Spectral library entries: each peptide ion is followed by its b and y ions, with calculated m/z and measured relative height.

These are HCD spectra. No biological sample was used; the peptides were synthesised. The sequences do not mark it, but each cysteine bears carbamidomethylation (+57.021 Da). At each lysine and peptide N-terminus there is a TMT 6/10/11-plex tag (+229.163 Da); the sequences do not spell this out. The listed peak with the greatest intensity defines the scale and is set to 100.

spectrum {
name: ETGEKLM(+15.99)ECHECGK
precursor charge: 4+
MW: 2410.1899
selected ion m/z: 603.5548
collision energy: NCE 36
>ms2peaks
297.168/5 [y3++]
359.213/5 [b1]
361.689/2 [y4++]
376.276/10 [y1]
430.218/21 [y5++]
433.297/54 [y2]
460.260/2 [b2]
502.295/23 [b5++]
510.234/27 [y6++]
517.282/2 [b3]
558.837/26 [b6++]
563.950/10 [b10+++]
574.755/3 [y7++]
589.298/1 [y10+++]
593.328/100 [y3]
606.964/16 [b11+++]
632.355/13 [b7++]
646.325/6 [b4]
648.273/1 [y8++]
660.307/5 [b12+++]
685.002/2 [y13+++]
696.876/31 [b8++]
722.370/66 [y4]
776.891/28 [b9++]
845.421/5 [b10++]
859.429/8 [y5]
909.942/1 [b11++]
1019.460/4 [y6]
1148.503/1 [y7]
}

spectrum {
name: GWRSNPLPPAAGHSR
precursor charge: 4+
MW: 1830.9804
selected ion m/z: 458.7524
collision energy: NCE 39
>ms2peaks
175.119/5 [y1]
200.109/3 [y3++]
228.619/2 [y4++]
262.151/4 [y2]
264.138/1 [y5++]
315.190/1 [b3++]
348.183/3 [y7++]
358.706/1 [b4++]
396.709/3 [y8++]
399.210/3 [y3]
415.727/100 [b5++]
456.231/9 [y4]
464.254/14 [b6++]
520.796/34 [b7++]
527.268/13 [y5]
569.322/3 [b8++]
598.306/8 [y6]
617.848/2 [b9++]
653.367/3 [b10++]
695.358/11 [y7]
792.411/3 [y8]
}

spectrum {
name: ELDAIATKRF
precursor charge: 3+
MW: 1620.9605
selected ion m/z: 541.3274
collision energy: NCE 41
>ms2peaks
166.086/4 [y1]
322.187/6 [y2]
359.213/20 [b1]
426.269/5 [y5++]
472.297/9 [b2]
518.329/34 [y7++]
575.843/4 [y8++]
587.324/100 [b3]
632.385/11 [y9++]
650.897/9 [b8++]
658.361/69 [b4]
771.445/19 [b5]
780.493/5 [y4]
842.482/11 [b6]
851.530/9 [y5]
943.530/3 [b7]
1035.651/3 [y7]
1150.678/6 [y8]
}

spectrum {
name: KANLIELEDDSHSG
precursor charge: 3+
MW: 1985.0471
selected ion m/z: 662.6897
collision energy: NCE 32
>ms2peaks
163.071/3 [y2]
294.218/9 [b1++]
300.130/26 [y3]
329.736/3 [b2++]
386.758/24 [b3++]
387.162/16 [y4]
443.300/44 [b4++]
499.842/50 [b5++]
502.189/5 [y5]
564.363/100 [b6++]
587.428/7 [b1]
617.216/4 [y6]
620.905/46 [b7++]
685.426/30 [b8++]
742.940/39 [b9++]
746.259/3 [y7]
772.508/3 [b3]
800.453/98 [b10++]
843.969/57 [b11++]
859.343/3 [y8]
885.592/3 [b4]
998.676/5 [b5]
1127.719/6 [b6]
}

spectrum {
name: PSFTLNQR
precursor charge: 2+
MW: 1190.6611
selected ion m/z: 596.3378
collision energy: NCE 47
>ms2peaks
175.119/100 [y1]
303.178/23 [y2]
327.223/2 [b1]
414.255/54 [b2]
417.220/14 [y3]
530.305/11 [y4]
561.323/54 [b3]
631.352/9 [y5]
662.371/51 [b4]
775.455/7 [b5]
778.421/4 [y6]
865.453/5 [y7]
889.498/5 [b6]
}

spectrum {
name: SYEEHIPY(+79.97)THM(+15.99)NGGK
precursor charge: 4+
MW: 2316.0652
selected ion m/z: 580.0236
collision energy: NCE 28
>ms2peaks
376.202/4 [y5++]
376.276/2 [y1]
433.297/3 [y2]
438.208/99 [b5++]
443.867/6 [y9+++]
444.732/1 [y6++]
481.562/3 [y10+++]
490.319/7 [y3]
494.750/34 [b6++]
495.255/16 [y7++]
522.899/4 [b10+++]
527.248/4 [y11+++]
570.262/5 [y12+++]
571.911/6 [b11+++]
604.362/8 [y4]
609.308/7 [b3]
609.925/4 [b12+++]
616.770/1 [y8++]
628.932/1 [b13+++]
664.792/5 [b8++]
665.297/100 [y9++]
721.839/8 [y10++]
738.351/15 [b4]
751.397/2 [y5]
783.845/2 [b10++]
875.410/7 [b5]
988.494/2 [b6]
989.504/1 [y7]
}

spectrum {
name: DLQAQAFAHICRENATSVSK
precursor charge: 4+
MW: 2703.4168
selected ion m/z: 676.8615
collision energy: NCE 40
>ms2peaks
345.197/31 [b1]
376.276/74 [y1]
458.281/41 [b2]
463.308/64 [y2]
544.289/3 [y12+++]
562.376/19 [y3]
586.340/100 [b3]
606.322/12 [b9++]
610.843/4 [y9++]
628.651/8 [b14+++]
649.408/34 [y4]
652.330/4 [b15+++]
657.377/61 [b4]
662.864/5 [b10++]
690.859/27 [y10++]
747.401/36 [y11++]
750.456/18 [y5]
785.435/50 [b5]
815.930/38 [y12++]
821.493/8 [y6]
851.449/30 [y13++]
856.473/50 [b6]
924.983/17 [y14++]
935.536/10 [y7]
942.473/5 [b14++]
960.502/15 [y15++]
1003.541/17 [b7]
1024.531/5 [y16++]
1074.578/14 [b8]
}

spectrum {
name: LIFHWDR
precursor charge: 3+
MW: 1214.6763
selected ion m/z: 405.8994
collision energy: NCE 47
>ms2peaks
175.119/53 [y1]
290.146/11 [y2]
307.146/2 [y4++]
343.254/100 [b1]
456.338/18 [b2]
476.225/13 [y3]
603.407/1 [b3]
613.284/2 [y4]
}

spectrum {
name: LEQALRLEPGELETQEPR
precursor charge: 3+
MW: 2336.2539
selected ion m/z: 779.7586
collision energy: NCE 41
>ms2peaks
175.119/23 [y1]
272.172/100 [y2]
343.254/10 [b1]
401.214/2 [y3]
470.793/13 [b6++]
472.297/13 [b2]
527.335/2 [b7++]
529.273/3 [y4]
591.856/14 [b8++]
600.355/15 [b3]
630.321/12 [y5]
640.382/1 [b9++]
668.893/3 [b10++]
671.393/20 [b4]
733.414/20 [b11++]
759.363/3 [y6]
777.400/1 [y13++]
784.477/8 [b5]
789.956/6 [b12++]
854.478/9 [b13++]
872.447/6 [y7]
905.001/3 [b14++]
933.489/2 [y16++]
969.031/2 [b15++]
998.011/1 [y17++]
1001.490/1 [y8]
1033.552/2 [b16++]
1058.511/4 [y9]
1082.078/1 [b17++]
1155.564/18 [y10]
1182.704/2 [b8]
1284.607/2 [y11]
1397.691/2 [y12]
1465.821/1 [b11]
}

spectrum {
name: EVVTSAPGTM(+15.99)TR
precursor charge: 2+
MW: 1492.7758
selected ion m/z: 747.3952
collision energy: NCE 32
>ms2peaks
175.119/27 [y1]
276.167/9 [y2]
359.213/99 [b1]
423.202/1 [y3]
458.281/84 [b2]
557.350/73 [b3]
581.271/2 [y5]
658.397/38 [b4]
678.324/23 [y6]
745.429/56 [b5]
749.361/11 [y7]
816.466/100 [b6]
836.393/14 [y8]
913.519/2 [b7]
937.441/30 [y9]
970.541/7 [b8]
1036.509/22 [y10]
1071.588/64 [b9]
1135.578/20 [y11]
1218.624/1 [b10]
1319.671/3 [b11]
}

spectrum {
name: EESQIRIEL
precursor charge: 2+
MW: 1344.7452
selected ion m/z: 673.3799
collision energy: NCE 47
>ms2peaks
132.102/10 [y1]
261.145/4 [y2]
359.213/47 [b1]
486.769/13 [b6++]
488.255/56 [b2]
530.330/12 [y4]
575.287/62 [b3]
643.414/5 [y5]
703.346/100 [b4]
816.430/19 [b5]
858.504/16 [y7]
987.547/12 [y8]
}

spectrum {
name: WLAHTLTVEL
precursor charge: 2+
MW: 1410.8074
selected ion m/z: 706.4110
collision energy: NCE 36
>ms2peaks
132.102/2 [y1]
261.145/3 [y2]
416.250/7 [b1]
419.742/100 [b5++]
476.284/21 [b6++]
526.808/30 [b7++]
529.334/16 [b2]
576.342/5 [b8++]
600.371/54 [b3]
640.864/5 [b9++]
737.430/21 [b4]
838.477/10 [b5]
951.561/3 [b6]
1052.609/2 [b7]
}

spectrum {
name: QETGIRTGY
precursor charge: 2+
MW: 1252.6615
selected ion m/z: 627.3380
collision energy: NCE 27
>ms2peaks
182.081/31 [y1]
239.103/22 [y2]
340.150/15 [y3]
358.229/39 [b1]
457.766/96 [b6++]
487.271/84 [b2]
496.251/10 [y4]
508.290/24 [b7++]
536.801/28 [b8++]
588.319/21 [b3]
645.341/33 [b4]
666.357/22 [y6]
758.425/58 [b5]
767.405/100 [y7]
896.447/64 [y8]
}